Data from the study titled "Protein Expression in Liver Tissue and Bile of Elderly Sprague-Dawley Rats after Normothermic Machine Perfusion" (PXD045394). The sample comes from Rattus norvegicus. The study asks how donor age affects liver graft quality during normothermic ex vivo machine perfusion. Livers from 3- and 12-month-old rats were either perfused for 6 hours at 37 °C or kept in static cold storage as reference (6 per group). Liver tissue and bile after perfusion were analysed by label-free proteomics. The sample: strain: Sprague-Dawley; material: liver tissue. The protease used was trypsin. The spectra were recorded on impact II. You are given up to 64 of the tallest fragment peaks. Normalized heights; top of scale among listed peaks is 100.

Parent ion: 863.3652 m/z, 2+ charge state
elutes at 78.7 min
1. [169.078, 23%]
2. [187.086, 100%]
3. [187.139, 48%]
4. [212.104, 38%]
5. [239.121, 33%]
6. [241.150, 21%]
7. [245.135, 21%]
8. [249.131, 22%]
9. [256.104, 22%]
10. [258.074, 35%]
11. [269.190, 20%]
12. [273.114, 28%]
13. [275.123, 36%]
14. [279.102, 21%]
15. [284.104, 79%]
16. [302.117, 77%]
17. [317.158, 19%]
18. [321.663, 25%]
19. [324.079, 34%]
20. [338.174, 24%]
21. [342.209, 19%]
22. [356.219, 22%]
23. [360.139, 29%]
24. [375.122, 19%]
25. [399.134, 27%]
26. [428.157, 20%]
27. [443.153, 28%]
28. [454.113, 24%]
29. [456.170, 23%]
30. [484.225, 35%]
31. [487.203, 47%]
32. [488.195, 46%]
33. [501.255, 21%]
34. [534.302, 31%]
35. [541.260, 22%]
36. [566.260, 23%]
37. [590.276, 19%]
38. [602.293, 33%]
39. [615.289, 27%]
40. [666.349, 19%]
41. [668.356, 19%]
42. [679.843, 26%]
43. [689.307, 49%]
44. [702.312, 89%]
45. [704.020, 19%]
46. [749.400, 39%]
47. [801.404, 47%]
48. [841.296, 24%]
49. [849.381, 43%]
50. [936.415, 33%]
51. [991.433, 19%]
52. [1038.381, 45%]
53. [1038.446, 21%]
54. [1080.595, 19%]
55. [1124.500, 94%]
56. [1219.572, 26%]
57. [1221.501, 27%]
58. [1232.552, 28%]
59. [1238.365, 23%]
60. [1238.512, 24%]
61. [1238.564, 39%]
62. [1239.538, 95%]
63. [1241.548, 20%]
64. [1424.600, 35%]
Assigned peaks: b2-H2O (284.10); b2 (302.12); y3-NH3 (484.23); b3 (488.20); y3 (501.26); y4 (615.29); y5 (702.31); y6 (849.38); y7 (936.42); y9 (1124.50); y10-NH3 (1221.50); y10 (1238.56); y11 (1424.60)
Best candidate: DWWNSTSFSNYYR, near certain
Modified residues: none
Chemical formula: C80H100N20O24
Calculated monoisotopic mass: 1724.7219 Da
Error: -3.5 ppm
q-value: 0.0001
Measured neutral mass: 1724.716 Da